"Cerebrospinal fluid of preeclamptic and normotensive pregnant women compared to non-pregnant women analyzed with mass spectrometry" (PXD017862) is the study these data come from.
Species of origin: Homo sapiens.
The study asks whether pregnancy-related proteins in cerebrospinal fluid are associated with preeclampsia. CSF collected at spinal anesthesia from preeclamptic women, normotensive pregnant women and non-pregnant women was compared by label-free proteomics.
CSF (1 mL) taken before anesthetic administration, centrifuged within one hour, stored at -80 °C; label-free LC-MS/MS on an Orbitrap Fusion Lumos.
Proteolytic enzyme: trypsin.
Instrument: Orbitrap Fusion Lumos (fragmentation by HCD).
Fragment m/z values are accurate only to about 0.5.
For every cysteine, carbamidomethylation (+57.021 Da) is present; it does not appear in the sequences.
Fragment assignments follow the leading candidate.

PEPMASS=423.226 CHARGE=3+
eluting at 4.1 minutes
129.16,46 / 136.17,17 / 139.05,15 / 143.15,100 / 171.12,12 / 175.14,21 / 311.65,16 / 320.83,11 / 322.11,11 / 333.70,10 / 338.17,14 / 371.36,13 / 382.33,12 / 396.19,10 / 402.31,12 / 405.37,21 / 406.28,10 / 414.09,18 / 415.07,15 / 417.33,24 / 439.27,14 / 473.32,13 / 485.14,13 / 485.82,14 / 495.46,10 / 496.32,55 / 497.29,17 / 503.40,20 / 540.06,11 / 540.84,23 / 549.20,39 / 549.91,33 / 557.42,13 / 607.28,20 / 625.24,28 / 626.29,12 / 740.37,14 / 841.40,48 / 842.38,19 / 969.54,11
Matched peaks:
175.14 y1
338.17 y2
439.27 y3
496.32 y4
625.24 y5
740.37 y6
841.40 y7
969.54 y8
485.14 y8^2
549.20 y9^2
171.12 b2
322.11 b6^2
607.28 y5-H2O
143.15 a2
417.33 prec-H2O^3
136.17 immonium Y
497.29 y4 iso1
626.29 y5 iso1
842.38 y7 iso1
Top candidate: GIKKTDEGTYR 0.99
Formula: C54H90N16O19 | Bonds covered: 9 of 10